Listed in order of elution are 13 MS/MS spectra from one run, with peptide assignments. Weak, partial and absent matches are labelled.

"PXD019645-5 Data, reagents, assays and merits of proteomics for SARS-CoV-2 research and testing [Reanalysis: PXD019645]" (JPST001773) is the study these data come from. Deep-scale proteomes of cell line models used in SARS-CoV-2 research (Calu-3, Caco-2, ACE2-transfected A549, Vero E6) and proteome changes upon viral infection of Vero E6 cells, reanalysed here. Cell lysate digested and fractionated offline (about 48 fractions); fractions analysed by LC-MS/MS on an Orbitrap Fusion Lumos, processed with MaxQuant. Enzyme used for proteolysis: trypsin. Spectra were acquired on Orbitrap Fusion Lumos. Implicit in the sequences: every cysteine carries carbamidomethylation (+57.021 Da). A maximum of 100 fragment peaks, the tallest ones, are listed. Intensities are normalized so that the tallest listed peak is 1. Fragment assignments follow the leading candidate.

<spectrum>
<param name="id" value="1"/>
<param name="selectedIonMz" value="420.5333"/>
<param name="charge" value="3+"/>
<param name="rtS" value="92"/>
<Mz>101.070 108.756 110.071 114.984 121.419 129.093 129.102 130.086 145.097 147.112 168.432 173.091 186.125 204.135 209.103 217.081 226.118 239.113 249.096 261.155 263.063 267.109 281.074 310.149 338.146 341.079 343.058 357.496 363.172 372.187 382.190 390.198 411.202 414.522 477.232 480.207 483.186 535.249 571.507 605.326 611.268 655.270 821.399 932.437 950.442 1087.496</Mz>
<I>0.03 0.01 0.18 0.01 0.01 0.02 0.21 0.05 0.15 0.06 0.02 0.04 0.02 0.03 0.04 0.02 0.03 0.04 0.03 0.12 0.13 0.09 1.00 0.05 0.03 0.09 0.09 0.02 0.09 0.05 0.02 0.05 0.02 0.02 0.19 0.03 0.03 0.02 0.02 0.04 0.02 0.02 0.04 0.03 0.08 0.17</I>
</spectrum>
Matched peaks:
110.071 H immonium
129.102 y1-H2O
130.086 y1-NH3
145.097 a2
147.112 y1
173.091 b2
186.125 y2-H2O
204.135 y2
261.155 y3
310.149 b3
338.146 AHE internal
363.172 y10³⁺
372.187 y4-H2O
390.198 y4
411.202 y8²⁺
477.232 y5
483.186 HETD internal
535.249 y10-H2O²⁺
605.326 y6
655.270 b6
821.399 y8
932.437 y9-H2O
950.442 y9
1087.496 y10
ID: TAHETDKSEGGK (very high)
Modifications: none
Share of listed intensity explained: 49%
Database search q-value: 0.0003

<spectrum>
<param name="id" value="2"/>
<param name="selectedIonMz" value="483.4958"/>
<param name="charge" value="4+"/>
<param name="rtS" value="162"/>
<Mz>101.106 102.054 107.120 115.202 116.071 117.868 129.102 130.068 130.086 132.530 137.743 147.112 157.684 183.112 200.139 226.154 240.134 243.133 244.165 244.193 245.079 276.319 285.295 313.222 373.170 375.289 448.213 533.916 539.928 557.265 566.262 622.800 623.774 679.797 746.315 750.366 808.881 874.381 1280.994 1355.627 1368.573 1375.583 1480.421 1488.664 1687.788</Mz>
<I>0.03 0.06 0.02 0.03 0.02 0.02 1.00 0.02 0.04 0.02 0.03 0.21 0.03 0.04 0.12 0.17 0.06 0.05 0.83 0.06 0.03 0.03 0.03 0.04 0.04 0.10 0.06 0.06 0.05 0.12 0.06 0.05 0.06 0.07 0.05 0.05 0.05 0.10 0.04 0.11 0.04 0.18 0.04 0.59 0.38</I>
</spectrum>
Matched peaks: nothing assigned
ID: not identified

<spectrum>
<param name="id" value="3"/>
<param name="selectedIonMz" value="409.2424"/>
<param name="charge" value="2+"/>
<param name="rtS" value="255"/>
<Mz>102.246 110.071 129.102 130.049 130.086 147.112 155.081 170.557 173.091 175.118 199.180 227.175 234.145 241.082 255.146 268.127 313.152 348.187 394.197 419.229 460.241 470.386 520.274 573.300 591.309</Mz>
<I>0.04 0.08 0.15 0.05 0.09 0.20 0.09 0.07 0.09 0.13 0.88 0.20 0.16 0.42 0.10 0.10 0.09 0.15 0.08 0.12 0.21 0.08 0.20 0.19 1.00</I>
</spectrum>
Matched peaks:
129.102 y1-H2O
130.086 y1-NH3
147.112 y1
155.081 AT-H2O internal
173.091 AT internal
199.180 a2
227.175 b2
234.145 y2
348.187 y3
520.274 y5
573.300 y6-H2O
591.309 y6
ID: LLATANSK (very high)
Modifications: none
Share of listed intensity explained: 68%
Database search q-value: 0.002

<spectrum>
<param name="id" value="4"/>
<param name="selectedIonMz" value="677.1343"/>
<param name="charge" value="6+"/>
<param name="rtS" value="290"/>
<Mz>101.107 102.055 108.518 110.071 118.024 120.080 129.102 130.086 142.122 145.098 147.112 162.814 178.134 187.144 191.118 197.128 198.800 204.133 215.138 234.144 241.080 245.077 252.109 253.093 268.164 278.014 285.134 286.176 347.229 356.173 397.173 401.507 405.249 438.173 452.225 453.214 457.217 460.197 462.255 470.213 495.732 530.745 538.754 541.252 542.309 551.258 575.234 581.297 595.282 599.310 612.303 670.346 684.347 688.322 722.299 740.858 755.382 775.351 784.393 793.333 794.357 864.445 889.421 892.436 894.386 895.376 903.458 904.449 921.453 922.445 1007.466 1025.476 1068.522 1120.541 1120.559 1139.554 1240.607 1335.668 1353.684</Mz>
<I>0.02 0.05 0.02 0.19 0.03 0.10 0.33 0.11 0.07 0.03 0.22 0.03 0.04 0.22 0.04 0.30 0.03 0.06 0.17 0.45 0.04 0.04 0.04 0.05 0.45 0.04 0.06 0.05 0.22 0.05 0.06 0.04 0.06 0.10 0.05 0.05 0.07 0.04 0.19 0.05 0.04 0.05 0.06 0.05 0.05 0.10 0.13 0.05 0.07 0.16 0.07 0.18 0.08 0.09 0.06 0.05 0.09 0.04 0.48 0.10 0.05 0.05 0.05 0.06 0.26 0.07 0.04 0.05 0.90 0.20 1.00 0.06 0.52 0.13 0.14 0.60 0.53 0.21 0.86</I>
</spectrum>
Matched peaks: nothing assigned
ID: unknown

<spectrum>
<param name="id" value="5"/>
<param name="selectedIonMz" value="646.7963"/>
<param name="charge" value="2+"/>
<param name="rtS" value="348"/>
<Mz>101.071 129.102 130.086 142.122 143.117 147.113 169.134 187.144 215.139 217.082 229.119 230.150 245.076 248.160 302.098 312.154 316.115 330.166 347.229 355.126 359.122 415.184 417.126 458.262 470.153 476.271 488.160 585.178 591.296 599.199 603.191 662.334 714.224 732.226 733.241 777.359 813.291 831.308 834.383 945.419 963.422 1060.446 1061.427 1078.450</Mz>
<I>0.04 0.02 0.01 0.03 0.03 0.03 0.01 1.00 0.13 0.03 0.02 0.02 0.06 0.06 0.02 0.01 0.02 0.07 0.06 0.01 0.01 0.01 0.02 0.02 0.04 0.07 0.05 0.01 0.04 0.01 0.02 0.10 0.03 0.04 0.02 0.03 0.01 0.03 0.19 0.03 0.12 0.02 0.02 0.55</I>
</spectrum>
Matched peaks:
129.102 y1-H2O
130.086 y1-NH3
147.113 y1
187.144 a2
215.139 b2
217.082 DE-CO internal
229.119 ID internal
230.150 y2-H2O
245.076 DE internal
248.160 y2
302.098 DEG internal
312.154 b3-H2O
316.115 ADE internal
330.166 b3
347.229 y3
415.184 IDEG internal
417.126 DEGD internal
458.262 y4-H2O
476.271 y4
591.296 y5
662.334 y6
777.359 y7
834.383 y8
945.419 y9-H2O
963.422 y9
1060.446 y10-H2O
1061.427 y10-NH3
1078.450 y10
ID: TIDEGDADEVTK (very high)
Modifications: none
Share of listed intensity explained: 88%
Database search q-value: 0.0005

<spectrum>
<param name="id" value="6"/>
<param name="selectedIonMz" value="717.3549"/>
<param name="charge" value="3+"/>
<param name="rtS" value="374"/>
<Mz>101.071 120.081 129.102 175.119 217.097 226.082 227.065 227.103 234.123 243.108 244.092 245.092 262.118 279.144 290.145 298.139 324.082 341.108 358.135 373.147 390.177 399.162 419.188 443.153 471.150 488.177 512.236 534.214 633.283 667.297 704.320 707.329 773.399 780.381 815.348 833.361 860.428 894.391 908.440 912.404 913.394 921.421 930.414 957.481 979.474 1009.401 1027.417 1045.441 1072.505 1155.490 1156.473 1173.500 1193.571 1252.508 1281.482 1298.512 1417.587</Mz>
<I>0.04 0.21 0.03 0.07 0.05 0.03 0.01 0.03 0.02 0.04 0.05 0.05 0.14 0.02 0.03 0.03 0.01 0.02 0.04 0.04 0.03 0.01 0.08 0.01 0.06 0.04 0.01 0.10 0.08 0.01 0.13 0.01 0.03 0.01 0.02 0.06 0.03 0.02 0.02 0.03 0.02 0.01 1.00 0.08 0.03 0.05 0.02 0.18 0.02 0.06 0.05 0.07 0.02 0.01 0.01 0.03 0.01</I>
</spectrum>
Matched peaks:
101.071 Q immonium
129.102 y1-H2O
667.297 b6
773.399 y9
780.381 b7
860.428 y10
908.440 b8
957.481 y11
979.474 b9
1072.505 y12
1193.571 b11
ID: GSKPCHIQAVDPSGPAAAAGMK (high)
Modifications: only the fixed ones
Share of listed intensity explained: 9%
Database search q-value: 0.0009

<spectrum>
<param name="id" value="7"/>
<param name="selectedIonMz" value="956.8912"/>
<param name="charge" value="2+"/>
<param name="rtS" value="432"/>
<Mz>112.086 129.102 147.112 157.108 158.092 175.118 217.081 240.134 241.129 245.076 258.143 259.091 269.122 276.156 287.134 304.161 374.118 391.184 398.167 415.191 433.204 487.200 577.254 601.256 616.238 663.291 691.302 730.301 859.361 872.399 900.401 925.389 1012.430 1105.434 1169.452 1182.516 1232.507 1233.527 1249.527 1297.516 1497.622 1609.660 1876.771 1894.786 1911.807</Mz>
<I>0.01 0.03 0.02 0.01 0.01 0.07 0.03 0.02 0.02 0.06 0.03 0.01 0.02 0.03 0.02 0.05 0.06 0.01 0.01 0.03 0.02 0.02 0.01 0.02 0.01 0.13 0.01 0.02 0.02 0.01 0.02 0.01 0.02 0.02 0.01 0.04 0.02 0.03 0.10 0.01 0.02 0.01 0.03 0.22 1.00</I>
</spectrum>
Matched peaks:
129.102 y1-H2O
147.112 y1
217.081 a2
245.076 b2
258.143 y2-H2O
276.156 y2
374.118 b3
391.184 y3
487.200 b4
577.254 y4
616.238 b5
691.302 y5
859.361 b7
1105.434 y9-CH4SO
1169.452 y9
1233.527 y10-CH4SO
1297.516 y10
ID: DEELEKDTM[Oxidation]DNWDEK (high)
Modifications: oxidation on M9
Share of listed intensity explained: 18%
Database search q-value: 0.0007

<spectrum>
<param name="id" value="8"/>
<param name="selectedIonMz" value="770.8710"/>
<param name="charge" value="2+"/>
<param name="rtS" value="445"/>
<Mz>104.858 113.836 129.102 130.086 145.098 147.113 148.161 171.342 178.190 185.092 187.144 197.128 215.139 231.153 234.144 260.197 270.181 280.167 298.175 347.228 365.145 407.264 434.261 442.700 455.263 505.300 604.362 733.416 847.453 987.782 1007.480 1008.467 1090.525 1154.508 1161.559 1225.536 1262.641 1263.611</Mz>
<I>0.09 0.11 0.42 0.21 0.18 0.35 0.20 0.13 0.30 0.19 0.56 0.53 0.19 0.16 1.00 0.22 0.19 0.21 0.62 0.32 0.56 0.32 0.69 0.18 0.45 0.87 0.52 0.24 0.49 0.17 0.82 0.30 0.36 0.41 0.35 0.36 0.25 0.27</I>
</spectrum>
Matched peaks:
129.102 y1-H2O
130.086 y1-NH3
147.113 y1
187.144 a2
197.128 b2-H2O
215.139 b2
234.144 y2
298.175 b3-H2O
347.228 y3
434.261 y4
505.300 y5
604.362 y6
733.416 y7
847.453 y8
1007.480 y9
1090.525 y10-CH4SO
1154.508 y10
1161.559 y11-CH4SO
1225.536 y11
ID: LTTAM[Oxidation]CNEVASLSK (very high)
Modifications: oxidation on M5
Share of listed intensity explained: 68%
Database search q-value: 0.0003

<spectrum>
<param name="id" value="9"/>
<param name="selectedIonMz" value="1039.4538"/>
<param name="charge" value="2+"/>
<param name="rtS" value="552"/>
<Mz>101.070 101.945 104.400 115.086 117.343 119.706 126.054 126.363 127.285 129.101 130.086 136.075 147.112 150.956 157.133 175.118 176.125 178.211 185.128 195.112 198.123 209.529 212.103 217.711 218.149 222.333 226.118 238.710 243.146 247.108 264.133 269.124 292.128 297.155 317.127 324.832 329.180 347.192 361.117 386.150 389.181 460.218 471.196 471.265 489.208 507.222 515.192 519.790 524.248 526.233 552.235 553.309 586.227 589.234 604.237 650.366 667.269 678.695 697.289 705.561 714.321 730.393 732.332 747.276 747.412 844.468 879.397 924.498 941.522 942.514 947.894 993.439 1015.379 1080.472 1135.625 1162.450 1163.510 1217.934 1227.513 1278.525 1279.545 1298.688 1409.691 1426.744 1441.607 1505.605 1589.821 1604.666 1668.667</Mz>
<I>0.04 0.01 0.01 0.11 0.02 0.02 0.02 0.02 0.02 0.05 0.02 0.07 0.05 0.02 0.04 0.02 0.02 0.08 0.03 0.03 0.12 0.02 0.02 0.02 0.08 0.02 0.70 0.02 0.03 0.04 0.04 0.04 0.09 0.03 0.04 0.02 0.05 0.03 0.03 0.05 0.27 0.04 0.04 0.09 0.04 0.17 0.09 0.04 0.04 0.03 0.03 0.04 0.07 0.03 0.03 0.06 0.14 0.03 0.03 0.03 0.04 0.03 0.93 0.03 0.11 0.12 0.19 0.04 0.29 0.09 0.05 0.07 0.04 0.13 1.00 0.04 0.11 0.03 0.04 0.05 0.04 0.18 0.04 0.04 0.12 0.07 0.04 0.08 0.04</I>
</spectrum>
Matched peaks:
101.070 Q immonium
129.101 y1-H2O
130.086 y1-NH3
136.075 Y immonium
147.112 y1
157.133 a2
185.128 b2
218.149 y2
297.155 APQ internal
329.180 y3-H2O
347.192 y3
361.117 CEA internal
386.150 PQC internal
389.181 PQY internal
460.218 APQY internal
489.208 y4-H2O
507.222 y4
515.192 PQCE internal
586.227 PQCEA internal
667.269 PQYYD internal
714.321 y6-H2O
732.332 y6
879.397 y7
993.439 y8
1080.472 y9
1163.510 y10-CH4SO
1227.513 y10
1441.607 y12-CH4SO
1505.605 y12
1604.666 y13-CH4SO
1668.667 y13
ID: IAPQYYDM[Oxidation]SNFPQCEAK (very high)
Modifications: oxidation on M8
Share of listed intensity explained: 42%
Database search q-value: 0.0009

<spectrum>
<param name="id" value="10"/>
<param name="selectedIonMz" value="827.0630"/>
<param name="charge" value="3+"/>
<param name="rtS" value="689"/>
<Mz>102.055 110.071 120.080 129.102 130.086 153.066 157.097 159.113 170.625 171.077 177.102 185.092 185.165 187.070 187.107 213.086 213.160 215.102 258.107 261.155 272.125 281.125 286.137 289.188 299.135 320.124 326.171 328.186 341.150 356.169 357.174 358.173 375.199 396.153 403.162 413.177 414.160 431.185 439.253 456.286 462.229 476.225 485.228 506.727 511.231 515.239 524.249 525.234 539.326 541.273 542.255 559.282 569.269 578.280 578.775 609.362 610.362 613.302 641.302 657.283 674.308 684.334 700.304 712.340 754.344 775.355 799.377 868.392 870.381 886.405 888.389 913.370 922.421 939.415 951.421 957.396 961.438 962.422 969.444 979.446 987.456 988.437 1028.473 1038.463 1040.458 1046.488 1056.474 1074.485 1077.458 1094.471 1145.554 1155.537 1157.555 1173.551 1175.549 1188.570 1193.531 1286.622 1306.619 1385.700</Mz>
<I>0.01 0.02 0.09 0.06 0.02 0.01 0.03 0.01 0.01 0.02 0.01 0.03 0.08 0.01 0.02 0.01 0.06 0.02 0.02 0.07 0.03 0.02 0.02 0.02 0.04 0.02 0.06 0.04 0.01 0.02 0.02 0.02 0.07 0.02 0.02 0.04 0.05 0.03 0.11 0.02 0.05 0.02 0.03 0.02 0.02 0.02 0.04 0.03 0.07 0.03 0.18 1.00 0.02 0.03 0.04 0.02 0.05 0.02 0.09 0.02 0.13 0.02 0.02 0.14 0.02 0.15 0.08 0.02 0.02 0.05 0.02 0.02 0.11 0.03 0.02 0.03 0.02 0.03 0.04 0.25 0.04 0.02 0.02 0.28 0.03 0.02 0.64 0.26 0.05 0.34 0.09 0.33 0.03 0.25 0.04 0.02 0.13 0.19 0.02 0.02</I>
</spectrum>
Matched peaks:
102.055 E immonium
110.071 H immonium
120.080 F immonium
129.102 a2
130.086 y1-NH3
157.097 b2
159.113 SV-CO internal
185.092 PS internal
185.165 VL-CO internal
187.070 GE internal
187.107 SV internal
213.086 DP internal
213.160 VL internal
215.102 VD internal
258.107 GEA internal
261.155 y2
272.125 VDG internal
281.125 PSN-H2O internal
286.137 b3
299.135 PSN internal
320.124 DGF internal
328.186 LVD internal
356.169 AFH internal
357.174 b4
358.173 y3-NH3
375.199 y3
413.177 PSNN internal
414.160 DPSN internal
462.229 y4
485.228 b10-H2O²⁺
541.273 y5-H2O
542.255 y5-NH3
559.282 y5
578.280 b12-H2O²⁺
641.302 b6
657.283 y6-NH3
674.308 y6
712.340 b7
775.355 y7
799.377 b8
868.392 b9-H2O
886.405 b9
922.421 y8
961.438 y9-H2O
962.422 y9-NH3
969.444 b10-H2O
979.446 y9
987.456 b10
1046.488 a11
1056.474 b11-H2O
1074.485 b11
1077.458 y10-NH3
1094.471 y10
1145.554 a12
1155.537 b12-H2O
1173.551 b12
1193.531 y11
1286.622 b13
1306.619 y12
1385.700 b14
ID: VGEAFHASSTSVLVDGFTDPSNNK (very high)
Modifications: none
Share of listed intensity explained: 81%
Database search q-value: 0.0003

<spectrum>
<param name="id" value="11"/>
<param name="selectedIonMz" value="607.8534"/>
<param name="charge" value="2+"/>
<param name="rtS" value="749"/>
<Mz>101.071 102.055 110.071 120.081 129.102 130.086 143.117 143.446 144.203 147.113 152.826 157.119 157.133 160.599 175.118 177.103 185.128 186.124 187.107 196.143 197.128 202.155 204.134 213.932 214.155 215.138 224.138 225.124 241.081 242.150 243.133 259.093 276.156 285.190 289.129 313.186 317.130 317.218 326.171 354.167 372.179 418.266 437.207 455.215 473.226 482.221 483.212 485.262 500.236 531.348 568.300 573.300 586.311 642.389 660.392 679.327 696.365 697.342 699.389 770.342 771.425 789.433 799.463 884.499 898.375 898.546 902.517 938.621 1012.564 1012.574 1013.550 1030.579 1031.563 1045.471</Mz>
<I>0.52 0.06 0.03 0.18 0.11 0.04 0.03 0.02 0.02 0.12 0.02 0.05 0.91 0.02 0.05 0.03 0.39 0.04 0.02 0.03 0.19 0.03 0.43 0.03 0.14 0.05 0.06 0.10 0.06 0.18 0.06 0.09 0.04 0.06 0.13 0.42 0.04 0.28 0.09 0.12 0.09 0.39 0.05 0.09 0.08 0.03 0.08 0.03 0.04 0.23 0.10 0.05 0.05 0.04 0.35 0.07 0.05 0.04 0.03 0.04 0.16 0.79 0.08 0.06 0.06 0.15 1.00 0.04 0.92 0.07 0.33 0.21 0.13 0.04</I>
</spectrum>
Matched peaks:
101.071 Q immonium
102.055 E immonium
129.102 y1-H2O
130.086 y1-NH3
147.113 y1
157.133 a2
185.128 b2
186.124 y2-H2O
187.107 y2-NH3
197.128 LT-H2O internal
204.134 y2
214.155 LQ-CO internal
215.138 LT internal
225.124 LE-H2O internal
241.081 EE-H2O internal
242.150 LQ internal
243.133 LE internal
259.093 EE internal
285.190 a3
313.186 b3
317.218 y3
354.167 LEE-H2O internal
372.179 LEE internal
418.266 y4
473.226 EELT internal
485.262 LEEL internal
500.236 QLEE internal
531.348 y5
660.392 y6
771.425 y7-H2O
789.433 y7
884.499 y8-H2O
902.517 y8
1012.564 y9-H2O
1013.550 y9-NH3
1030.579 y9
ID: ALQLEELTLGK (very high)
Modifications: none
Share of listed intensity explained: 80%
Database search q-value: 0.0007

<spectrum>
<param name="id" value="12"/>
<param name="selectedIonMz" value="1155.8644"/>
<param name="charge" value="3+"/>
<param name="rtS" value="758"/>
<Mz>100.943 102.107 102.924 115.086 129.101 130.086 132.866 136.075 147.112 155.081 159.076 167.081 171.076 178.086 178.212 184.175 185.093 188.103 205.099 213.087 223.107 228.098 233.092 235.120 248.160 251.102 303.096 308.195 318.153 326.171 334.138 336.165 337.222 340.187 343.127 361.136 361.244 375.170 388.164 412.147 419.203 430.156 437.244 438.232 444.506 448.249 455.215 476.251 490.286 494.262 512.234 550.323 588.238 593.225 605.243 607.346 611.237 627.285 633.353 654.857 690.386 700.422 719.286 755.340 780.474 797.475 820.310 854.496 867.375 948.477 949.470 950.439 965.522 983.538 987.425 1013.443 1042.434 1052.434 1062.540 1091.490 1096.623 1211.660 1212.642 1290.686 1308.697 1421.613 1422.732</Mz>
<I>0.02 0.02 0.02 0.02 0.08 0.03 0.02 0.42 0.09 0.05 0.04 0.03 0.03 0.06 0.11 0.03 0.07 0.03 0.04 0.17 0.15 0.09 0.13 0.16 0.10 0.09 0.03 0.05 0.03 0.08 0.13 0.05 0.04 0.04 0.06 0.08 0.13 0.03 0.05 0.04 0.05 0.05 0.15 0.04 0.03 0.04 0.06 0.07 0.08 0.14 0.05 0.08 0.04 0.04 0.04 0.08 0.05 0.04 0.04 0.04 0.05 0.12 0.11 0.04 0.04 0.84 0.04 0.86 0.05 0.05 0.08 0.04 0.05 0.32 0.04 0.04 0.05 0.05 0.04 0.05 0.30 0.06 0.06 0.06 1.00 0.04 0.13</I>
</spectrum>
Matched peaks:
129.101 y1-H2O
130.086 y1-NH3
136.075 Y immonium
147.112 y1
155.081 GP internal
159.076 TG internal
167.081 PS-H2O internal
185.093 PS internal
213.087 PD internal
223.107 a2
233.092 b2-H2O
235.120 PH internal
248.160 y2
251.102 b2
308.195 PPL internal
318.153 PHT-H2O internal
326.171 PDL internal
334.138 b3-H2O
336.165 PHT internal
340.187 PLE internal
361.136 TGSD internal
361.244 y3
388.164 CLN internal
455.215 PDLE internal
490.286 y4
512.234 PDLEG internal
550.323 PPLEL internal
593.225 b6-H2O
605.243 PSM[Oxidation]CL internal
654.857 y12²⁺
700.422 y6
719.286 PSM[Oxidation]CLN internal
797.475 y7
854.496 y8
965.522 y9-H2O
983.538 y9
1096.623 y10
1211.660 y11
1290.686 y12-H2O
1308.697 y12
ID: YSTGSDSASFPHTTPSM[Oxidation]CLNPDLEGPPLELTK (high)
Modifications: oxidation on M17
Share of listed intensity explained: 73%
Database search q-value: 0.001

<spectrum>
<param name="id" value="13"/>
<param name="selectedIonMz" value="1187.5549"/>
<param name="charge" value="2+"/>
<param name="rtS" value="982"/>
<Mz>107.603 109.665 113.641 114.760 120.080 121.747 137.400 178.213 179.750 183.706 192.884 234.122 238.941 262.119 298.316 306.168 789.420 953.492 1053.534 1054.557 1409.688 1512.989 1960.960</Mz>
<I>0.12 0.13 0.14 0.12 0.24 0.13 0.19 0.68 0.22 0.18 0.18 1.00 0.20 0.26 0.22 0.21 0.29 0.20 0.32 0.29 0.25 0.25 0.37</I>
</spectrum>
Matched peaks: nothing assigned
ID: no peptide assigned